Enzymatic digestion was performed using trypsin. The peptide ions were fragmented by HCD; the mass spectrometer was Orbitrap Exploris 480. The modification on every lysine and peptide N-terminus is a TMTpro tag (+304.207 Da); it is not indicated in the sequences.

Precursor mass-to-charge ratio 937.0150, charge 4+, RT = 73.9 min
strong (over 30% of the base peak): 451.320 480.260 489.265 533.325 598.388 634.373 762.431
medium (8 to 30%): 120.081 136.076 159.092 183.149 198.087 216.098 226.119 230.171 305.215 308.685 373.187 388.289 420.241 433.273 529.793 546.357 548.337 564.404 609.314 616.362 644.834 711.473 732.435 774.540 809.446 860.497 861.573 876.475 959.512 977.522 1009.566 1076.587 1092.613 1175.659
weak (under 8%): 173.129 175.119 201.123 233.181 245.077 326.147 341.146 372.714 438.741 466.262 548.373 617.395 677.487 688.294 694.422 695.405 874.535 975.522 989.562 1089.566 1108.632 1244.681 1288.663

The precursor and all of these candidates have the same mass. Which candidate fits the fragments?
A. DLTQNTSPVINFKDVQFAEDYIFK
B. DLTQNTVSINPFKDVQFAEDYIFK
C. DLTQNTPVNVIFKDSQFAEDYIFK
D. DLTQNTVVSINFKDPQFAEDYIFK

D fits best.

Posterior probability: 99%
Fragment matches: 451.320 [y1+]; 598.388 [y2+]; 711.473 [y3+]; 874.535 [y4+]; 989.562 [y5+]; 420.241 [b1+]; 533.325 [b2+]; 634.373 [b3+]; 762.431 [b4+]; 876.475 [b5+]; 977.522 [b6+]; 1076.587 [b7+]; 1175.659 [b8+]; 1092.613 [b14++]; 616.362 [b3-H2O+]; 959.512 [b6-H2O+]; 1244.681 [b9-H2O+]; 173.129 [internal-TV-CO]; 198.087 [internal-NT-H2O]; 201.123 [internal-TV]; 216.098 [internal-NT]; 226.119 [internal-PQ]; 245.077 [internal-ED]; 341.146 [internal-DPQ]; 373.187 [internal-PQF]; 548.337 [internal-KD]; 688.294 [internal-PQFAED]; 694.422 [internal-NFK]; 695.405 [internal-FKD]; 809.446 [internal-NFKD]; 120.081 [immonium F]; 136.076 [immonium Y]; 305.215 [cleaved tag]